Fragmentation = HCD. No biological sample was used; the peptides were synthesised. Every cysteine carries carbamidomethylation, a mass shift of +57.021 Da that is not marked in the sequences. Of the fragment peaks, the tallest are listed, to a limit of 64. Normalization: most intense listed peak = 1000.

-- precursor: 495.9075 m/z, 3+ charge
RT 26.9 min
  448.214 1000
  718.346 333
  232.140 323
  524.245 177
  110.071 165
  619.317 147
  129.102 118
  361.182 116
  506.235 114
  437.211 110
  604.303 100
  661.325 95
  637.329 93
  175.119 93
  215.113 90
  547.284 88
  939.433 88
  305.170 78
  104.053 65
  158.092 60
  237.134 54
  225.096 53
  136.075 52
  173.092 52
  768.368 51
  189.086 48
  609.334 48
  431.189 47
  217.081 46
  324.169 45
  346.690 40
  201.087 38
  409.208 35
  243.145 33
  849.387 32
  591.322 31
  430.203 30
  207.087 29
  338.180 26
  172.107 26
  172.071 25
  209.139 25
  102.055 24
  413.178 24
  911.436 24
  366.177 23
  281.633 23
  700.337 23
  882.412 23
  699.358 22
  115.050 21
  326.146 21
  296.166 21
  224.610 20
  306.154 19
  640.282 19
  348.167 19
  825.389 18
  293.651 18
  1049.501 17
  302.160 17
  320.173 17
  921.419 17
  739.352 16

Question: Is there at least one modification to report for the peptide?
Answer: No, nothing to report.

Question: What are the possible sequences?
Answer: AEVHSLMGGGVSEGR
Est. probability: 99%

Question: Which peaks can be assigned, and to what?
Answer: 175.119 (y1); 232.140 (y2); 361.182 (y3); 448.214 (y4); 224.610 (y4^2); 547.284 (y5); 604.303 (y6); 661.325 (y7); 718.346 (y8); 849.387 (y9); 1049.501 (y11); 201.087 (b2); 437.211 (b4); 524.245 (b5); 637.329 (b6); 768.368 (b7); 825.389 (b8); 882.412 (b9); 939.433 (b10); 158.092 (y1-17); 215.113 (y2-17); 430.203 (y4-18); 431.189 (y4-17); 293.651 (y6-18^2); 700.337 (y8-18); 506.235 (b5-18); 619.317 (b6-18); 921.419 (b10-18); 173.092 (a2); 609.334 (a6); 911.436 (a10); 115.050 (int. GG); 172.071 (int. GGG); 189.086 (int. SE-28); 207.087 (int. HS-18); 209.139 (int. VH-28); 217.081 (int. SE); 225.096 (int. HS); 237.134 (int. VH); 320.173 (int. HSL-18); 338.180 (int. HSL); 348.167 (int. EVH-18); 366.177 (int. EVH); 102.055 (imm(E)); 104.053 (imm(M)); 110.071 (imm(H))

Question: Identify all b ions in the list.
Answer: b2, b4, b5, b6, b7, b8, b9 and b10.

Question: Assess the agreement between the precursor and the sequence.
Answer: The expected m/z is 495.9087, making the error -2.4 ppm.

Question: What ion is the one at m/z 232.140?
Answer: The ion y2 gives the peak at m/z 232.140; it corresponds to the last 2 residues (GR), charge 1+.

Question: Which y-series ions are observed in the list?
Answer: y1, y2, y3, y4, y5, y6, y7, y8, y9 and y11.